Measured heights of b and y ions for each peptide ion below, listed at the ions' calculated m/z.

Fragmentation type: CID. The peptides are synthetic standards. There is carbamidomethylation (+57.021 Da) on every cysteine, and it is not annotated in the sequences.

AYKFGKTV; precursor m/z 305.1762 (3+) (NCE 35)
(118.086, 63)(y1) (174.118, 4)(y3++) (182.105, 26)(b3++)
(202.629, 19)(y4++) (219.134, 75)(y2) (235.108, 267)(b2)
(255.639, 171)(b4++) (276.163, 222)(y5++) (284.150, 171)(b5++)
(340.211, 2505)(y6++) (347.229, 60)(y3) (348.197, 64)(b6++)
(363.203, 60)(b3) (398.721, 574)(b7++) (404.250, 414)(y4)
(421.742, 10000)(y7++) (510.271, 21)(b4) (551.319, 373)(y5)
(679.414, 2)(y6) (695.388, 5)(b6)

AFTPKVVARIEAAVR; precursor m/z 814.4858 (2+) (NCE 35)
(274.187, 583)(y2) (320.160, 525)(b3) (345.224, 455)(y3)
(372.226, 121)(b7++) (416.262, 8184)(y4) (417.213, 1951)(b4)
(443.267, 81)(y8++) (492.801, 270)(y9++) (542.335, 585)(y10++)
(542.337, 585)(b10++) (545.304, 1364)(y5) (545.308, 1364)(b5)
(606.383, 640)(y11++) (606.859, 640)(b11++) (642.377, 562)(b12++)
(644.377, 1465)(b6) (654.909, 5625)(y12++) (658.388, 2815)(y6)
(677.896, 553)(b13++) (705.433, 2979)(y13++) (727.430, 834)(b14++)
(743.445, 1168)(b7) (778.967, 1531)(y14++) (885.526, 963)(y8)
(970.583, 1708)(b9) (984.595, 1284)(y9) (1083.663, 1244)(y10)
(1083.667, 1244)(b10) (1211.758, 206)(y11) (1212.710, 10000)(b11)
(1283.747, 682)(b12) (1308.811, 710)(y12) (1354.784, 1105)(b13)
(1409.859, 534)(y13) (1453.853, 6421)(b14)

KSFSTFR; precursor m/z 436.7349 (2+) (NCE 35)
(175.119, 1344)(y1) (216.134, 401)(b2) (255.637, 53)(y4++)
(276.145, 87)(b5++) (322.187, 285)(y2) (329.171, 244)(y5++)
(349.679, 287)(b6++) (363.203, 375)(b3) (372.687, 602)(y6++)
(423.235, 834)(y3) (450.235, 71)(b4) (510.267, 1188)(y4)
(551.282, 75)(b5) (657.336, 3052)(y5) (698.351, 960)(b6)
(744.367, 10000)(y6)

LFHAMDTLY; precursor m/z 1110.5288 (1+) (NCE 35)
(396.213, 11)(y3) (398.219, 652)(b3) (469.256, 829)(b4)
(511.240, 23)(y4) (600.296, 881)(b5) (642.280, 56)(y5)
(713.317, 109)(y6) (715.323, 1741)(b6) (816.371, 3115)(b7)
(850.376, 1632)(y7) (929.455, 10000)(b8) (997.445, 65)(y8)

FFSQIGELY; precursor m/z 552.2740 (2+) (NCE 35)
(182.081, 4309)(y1) (295.144, 4338)(b2) (295.165, 4338)(y2)
(382.176, 548)(b3) (424.208, 990)(y3) (481.229, 9434)(y4)
(510.235, 2421)(b4) (594.313, 2998)(y5) (623.319, 10000)(b5)
(680.340, 677)(b6) (722.372, 346)(y6) (809.383, 4868)(b7)
(809.404, 4868)(y7) (922.467, 8042)(b8) (956.472, 61)(y8)

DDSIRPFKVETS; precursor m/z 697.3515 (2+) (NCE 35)
(207.098, 286)(y2) (231.061, 916)(b2) (318.093, 1465)(b3)
(336.140, 440)(y3) (342.669, 96)(b6++) (404.216, 51)(y7++)
(416.203, 110)(b7++) (431.177, 334)(b4) (435.209, 305)(y4)
(480.251, 320)(b8++) (482.267, 374)(y8++) (529.785, 4312)(b9++)
(538.809, 609)(y9++) (563.304, 1204)(y5) (582.325, 9180)(y10++)
(587.278, 9106)(b5) (594.306, 8374)(b10++) (639.838, 10000)(y11++)
(644.830, 4727)(b11++) (684.331, 1139)(b6) (710.372, 108)(y6)
(807.425, 2539)(y7) (831.400, 5063)(b7) (959.495, 7954)(b8)
(963.526, 1143)(y8) (1058.563, 7715)(b9) (1076.610, 198)(y9)
(1163.642, 146)(y10) (1187.605, 1526)(b10) (1278.669, 8)(y11)
(1288.653, 11)(b11)

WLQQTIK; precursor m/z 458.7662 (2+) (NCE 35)
(147.113, 522)(y1) (260.197, 302)(y2) (300.171, 3293)(b2)
(309.184, 46)(y5++) (361.245, 271)(y3) (428.229, 984)(b3)
(489.303, 1299)(y4) (556.288, 135)(b4) (617.362, 10000)(y5)
(657.336, 116)(b5) (730.446, 1482)(y6) (770.420, 410)(b6)

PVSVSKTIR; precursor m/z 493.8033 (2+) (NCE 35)
(175.119, 438)(y1) (197.128, 1508)(b2) (259.176, 53)(y4++)
(284.160, 862)(b3) (288.203, 263)(y2) (302.692, 449)(y5++)
(350.205, 49)(b7++) (352.227, 125)(y6++) (383.229, 425)(b4)
(389.251, 982)(y3) (395.743, 6938)(y7++) (445.277, 2390)(y8++)
(470.261, 482)(b5) (517.346, 933)(y4) (598.356, 407)(b6)
(604.378, 3855)(y5) (699.404, 194)(b7) (703.446, 1489)(y6)
(790.478, 10000)(y7) (812.488, 381)(b8) (889.547, 603)(y8)

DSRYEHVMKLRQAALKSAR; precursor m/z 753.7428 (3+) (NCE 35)
(231.145, 32)(y4++) (246.156, 191)(y2) (323.206, 122)(y6++)
(326.140, 139)(b5++) (333.188, 387)(y3) (358.724, 91)(y7++)
(359.167, 748)(b3) (394.670, 755)(b6++) (422.754, 111)(y8++)
(444.204, 627)(b7++) (461.283, 504)(y4) (500.804, 302)(y9++)
(509.724, 386)(b8++) (522.231, 420)(b4) (557.346, 1078)(y10++)
(573.772, 743)(b9++) (574.367, 1019)(y5) (621.394, 2262)(y11++)
(630.314, 1105)(b10++) (645.404, 1377)(y6) (651.273, 4626)(b5)
(686.914, 2803)(y12++) (708.364, 1389)(b11++) (736.448, 4358)(y13++)
(772.394, 1166)(b12++) (788.332, 1191)(b6) (804.978, 10000)(y14++)
(807.912, 217)(b13++) (843.431, 1694)(b14++) (844.500, 4529)(y8)
(869.499, 2781)(y15++) (887.401, 1026)(b7) (899.973, 831)(b15++)
(951.031, 7749)(y16++) (964.020, 840)(b16++) (1000.601, 594)(y9)
(1007.536, 494)(b17++) (1018.441, 891)(b8) (1029.081, 847)(y17++)
(1043.055, 3130)(b18++) (1072.597, 144)(y18++) (1113.685, 125)(y10)
(1146.536, 336)(b9) (1241.780, 170)(y11) (1259.620, 135)(b10)
(1415.721, 8)(b11) (1543.780, 12)(b12) (1737.990, 16)(y15)

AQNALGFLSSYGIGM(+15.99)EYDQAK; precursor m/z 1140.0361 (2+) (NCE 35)
(346.208, 79)(y3) (385.183, 160)(b4) (461.235, 486)(y4)
(498.267, 419)(b5) (555.289, 356)(b6) (564.255, 107)(y10++)
(624.299, 930)(y5) (689.303, 176)(y12++) (702.357, 710)(b7)
(732.819, 91)(y13++) (753.341, 1399)(y6) (789.361, 93)(y14++)
(815.441, 1381)(b8) (862.895, 208)(y15++) (891.406, 66)(y16++)
(900.377, 1548)(y7) (902.473, 943)(b9) (947.948, 452)(y17++)
(957.398, 10000)(y8) (983.467, 346)(y18++) (989.505, 722)(b10)
(1040.488, 1510)(y19++) (1070.482, 1785)(y9) (1104.518, 726)(y20++)
(1127.504, 8491)(y10) (1152.568, 437)(b11) (1209.590, 1282)(b12)
(1290.567, 3750)(y11) (1322.674, 3799)(b13) (1377.599, 4189)(y12)
(1379.695, 555)(b14) (1464.631, 7188)(y13) (1526.731, 1375)(b15)
(1577.715, 3083)(y14) (1655.773, 1077)(b16) (1724.784, 1241)(y15)
(1781.805, 3291)(y16) (1818.837, 992)(b17) (1894.889, 971)(y17)
(1933.864, 413)(b18) (1965.926, 26)(y18)

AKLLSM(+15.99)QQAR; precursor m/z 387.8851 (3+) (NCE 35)
(157.115, 120)(b3++) (175.119, 467)(y1) (187.611, 105)(y3++)
(200.139, 1462)(b2) (246.156, 1802)(y2) (251.640, 591)(y4++)
(257.173, 44)(b5++) (313.223, 385)(b3) (325.158, 1202)(y5++)
(330.691, 831)(b6++) (368.674, 10000)(y6++) (374.215, 1772)(y3)
(394.720, 118)(b7++) (425.216, 855)(y7++) (426.307, 4692)(b4)
(458.750, 1727)(b8++) (481.758, 3860)(y8++) (494.268, 346)(b9++)
(502.273, 2479)(y4) (513.340, 524)(b5) (545.805, 351)(y9++)
(649.309, 42)(y5) (660.375, 288)(b6) (736.341, 156)(y6)
(788.433, 157)(b7)